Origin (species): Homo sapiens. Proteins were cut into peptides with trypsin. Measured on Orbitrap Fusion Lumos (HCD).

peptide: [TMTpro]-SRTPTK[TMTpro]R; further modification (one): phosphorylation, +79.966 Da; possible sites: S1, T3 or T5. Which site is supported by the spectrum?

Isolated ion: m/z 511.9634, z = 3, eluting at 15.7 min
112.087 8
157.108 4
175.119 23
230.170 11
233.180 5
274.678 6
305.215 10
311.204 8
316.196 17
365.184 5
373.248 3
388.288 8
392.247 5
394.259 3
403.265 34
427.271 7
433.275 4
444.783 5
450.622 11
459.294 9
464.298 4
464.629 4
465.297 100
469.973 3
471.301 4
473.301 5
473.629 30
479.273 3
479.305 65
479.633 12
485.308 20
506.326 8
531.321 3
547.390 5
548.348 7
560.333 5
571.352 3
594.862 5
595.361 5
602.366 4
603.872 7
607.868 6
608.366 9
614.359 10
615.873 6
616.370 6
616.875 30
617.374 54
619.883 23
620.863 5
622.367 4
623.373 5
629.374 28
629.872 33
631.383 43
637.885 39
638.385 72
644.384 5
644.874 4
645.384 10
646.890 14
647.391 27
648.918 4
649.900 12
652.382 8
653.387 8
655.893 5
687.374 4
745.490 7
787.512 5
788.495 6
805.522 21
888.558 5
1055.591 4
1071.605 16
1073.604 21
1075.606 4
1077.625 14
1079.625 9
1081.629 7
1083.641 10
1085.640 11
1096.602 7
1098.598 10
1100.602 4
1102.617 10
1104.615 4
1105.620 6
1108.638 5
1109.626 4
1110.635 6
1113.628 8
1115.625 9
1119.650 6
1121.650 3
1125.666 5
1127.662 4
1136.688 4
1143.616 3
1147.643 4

The modification lies on T3, hence [TMTpro]-SRT[Phospho]PTK[TMTpro]R. The fragment evidence, b2++ at 274.678, b1 at 392.247 and b2 at 548.348, agrees with T3 but not with S1. The observation of b3++ at 365.184, y4++ at 403.265 and y4 at 805.522 is consistent with T3 and inconsistent with T5.

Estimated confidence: secure, 98%
Assignments: prec-H3PO4+++ = 479.305, b3-H3PO4 = 631.383, y4++ = 403.265, y1 = 175.119, y4 = 805.522, b3-H3PO4++ = 316.196, intact tag = 305.215, Imm-R-NH3 = 112.087, b2 = 548.348, b2++ = 274.678, y4-NH3 = 788.495, b3++ = 365.184, y5-H3PO4++ = 444.783, y5-H3PO4 = 888.558, b1 = 392.247, y4-H2O = 787.512, y1-H2O = 157.108, b2-NH3 = 531.321, y4-H2O++ = 394.259